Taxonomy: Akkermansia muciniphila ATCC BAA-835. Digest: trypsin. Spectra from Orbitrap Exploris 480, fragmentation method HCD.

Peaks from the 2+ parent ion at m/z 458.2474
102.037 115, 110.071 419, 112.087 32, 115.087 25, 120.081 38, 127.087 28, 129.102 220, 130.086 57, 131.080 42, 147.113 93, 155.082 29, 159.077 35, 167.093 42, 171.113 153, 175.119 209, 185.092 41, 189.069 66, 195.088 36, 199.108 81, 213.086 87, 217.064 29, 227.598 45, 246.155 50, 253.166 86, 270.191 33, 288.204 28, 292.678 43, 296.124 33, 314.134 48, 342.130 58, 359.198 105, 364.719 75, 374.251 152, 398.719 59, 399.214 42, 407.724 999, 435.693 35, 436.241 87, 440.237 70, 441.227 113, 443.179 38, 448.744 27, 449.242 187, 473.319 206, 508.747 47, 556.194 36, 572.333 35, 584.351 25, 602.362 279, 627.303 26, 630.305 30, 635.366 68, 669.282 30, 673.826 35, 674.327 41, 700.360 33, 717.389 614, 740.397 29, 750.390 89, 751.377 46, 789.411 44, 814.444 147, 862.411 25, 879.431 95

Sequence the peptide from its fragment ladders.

For the precursor at m/z 458.2474 in charge state 2+, the neutral mass is 914.480 Da.

We read the y series from the C-terminus, starting from water plus a proton (19.018):
y1 175.119: +156.101 = R
y2 246.155: +71.036 = A
y3 374.251: +128.096 = K
y4 473.319: +99.068 = V
y5 602.362: +129.043 = E
y6 717.389: +115.027 = D
y7 814.444: +97.055 = P
What is left from the last y ion to MH+: 101.04 = T

b-ion ladder, read starting at the N-terminus, from a single proton (1.007):
b2 199.108: +198.101 = a gap that fits P + T (order open)
b3 314.134: +115.026 = D
b4 443.179: +129.045 = E

The peptide that matches is TPDEVKAR, with a calculated mass of 914.482 Da.

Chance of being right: 0.99
Peak labels: 175.119 [y1] | 246.155 [y2] | 374.251 [y3] | 473.319 [y4] | 602.362 [y5] | 717.389 [y6] | 359.198 [y6++] | 814.444 [y7] | 407.724 [y7++] | 199.108 [b2] | 314.134 [b3] | 443.179 [b4] | 584.351 [y5-H2O] | 292.678 [y5-H2O++] | 700.360 [y6-NH3] | 398.719 [y7-H2O++] | 399.214 [y7-NH3++] | 296.124 [b3-H2O] | 171.113 [a2] | 449.242 [precursor-H2O++] | 185.092 [int. PD-CO] | 213.086 [int. PD] | 342.130 [int. PDE] | 112.087 [Imm-R-NH3]